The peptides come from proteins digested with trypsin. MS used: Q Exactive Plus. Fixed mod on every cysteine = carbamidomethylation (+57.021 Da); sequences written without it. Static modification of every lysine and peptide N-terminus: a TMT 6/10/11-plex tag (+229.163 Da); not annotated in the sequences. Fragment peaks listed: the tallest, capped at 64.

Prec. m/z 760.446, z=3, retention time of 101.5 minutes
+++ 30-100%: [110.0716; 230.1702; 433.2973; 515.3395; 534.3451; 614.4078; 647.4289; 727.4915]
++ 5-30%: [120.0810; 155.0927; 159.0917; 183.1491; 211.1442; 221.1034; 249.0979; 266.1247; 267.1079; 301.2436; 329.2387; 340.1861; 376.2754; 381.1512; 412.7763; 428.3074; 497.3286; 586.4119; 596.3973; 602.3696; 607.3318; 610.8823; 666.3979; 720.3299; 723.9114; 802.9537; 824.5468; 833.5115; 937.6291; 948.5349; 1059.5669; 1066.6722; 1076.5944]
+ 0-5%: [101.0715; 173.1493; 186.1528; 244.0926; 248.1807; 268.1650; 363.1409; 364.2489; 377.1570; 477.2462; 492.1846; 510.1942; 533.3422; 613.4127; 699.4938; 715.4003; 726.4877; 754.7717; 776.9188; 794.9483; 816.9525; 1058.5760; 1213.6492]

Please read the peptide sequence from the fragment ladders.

A precursor at m/z 760.446 with charge 3+ means a neutral mass of 2278.316 Da.

Start at 19.018 (water plus a proton) and follow the y series from the C-terminus:
y1 376.2754: +357.2576 = K(+229.16)
y2 433.2973: +57.0219 = G
y3 534.3451: +101.0478 = T
y4 647.4289: +113.0838 = L/I
y5 833.5115: +186.0826 = W
y6 948.5349: +115.0234 = D
y7 1076.5944: +128.0595 = Q
y8 1213.6492: +137.0548 = H
Final y -> MH+: 1065.67 = a gap, left open

For the b series, read from the N-terminus and start from a proton (1.007):
b1 329.2387: +328.2314 = V with the terminal +229.16
b2 428.3074: +99.0687 = V
b3 515.3395: +87.0321 = S
b4 614.4078: +99.0683 = V
b5 727.4915: +113.0837 = L/I
b6 824.5468: +97.0553 = P
b7 937.6291: +113.0823 = L/I
b8 1066.6722: +129.0431 = E

Peptide: VVSVLPIEHQDWLTGK | calculated mass: 2278.309 Da. The mass differences alone cannot distinguish L from I.

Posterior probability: 99%
Marked peaks: Imm-Q = 101.0715; Imm-H = 110.0716; Imm-W = 159.0917; internal-LP-CO = 183.1491; internal-LP = 211.1442; cleaved tag = 230.1702; internal-QD = 244.0926; internal-EH-H2O = 249.0979; internal-HQ = 266.1247; internal-EH = 267.1079; a1 = 301.2436; b1 = 329.2387; internal-PIE = 340.1861; y1 = 376.2754; internal-HQD = 381.1512; b2 = 428.3074; y2 = 433.2973; internal-PIEH = 477.2462; b3-H2O = 497.3286; internal-EHQD = 510.1942; b3 = 515.3395; y3 = 534.3451; a4 = 586.4119; b4-H2O = 596.3973; b9 2+ = 602.3696; y8 2+ = 607.3318; b4 = 614.4078; y4 = 647.4289; b10 2+ = 666.3979; a5 = 699.4938; b11-NH3 2+ = 715.4003; internal-PIEHQD = 720.3299; b11 2+ = 723.9114; b5 = 727.4915; precursor-NH3 3+ = 754.7717; y11 2+ = 776.9188; b12 2+ = 816.9525; b6 = 824.5468; y5 = 833.5115; b7 = 937.6291; y6 = 948.5349; y7-H2O = 1058.5760; y7-NH3 = 1059.5669; b8 = 1066.6722; y7 = 1076.5944; y8 = 1213.6492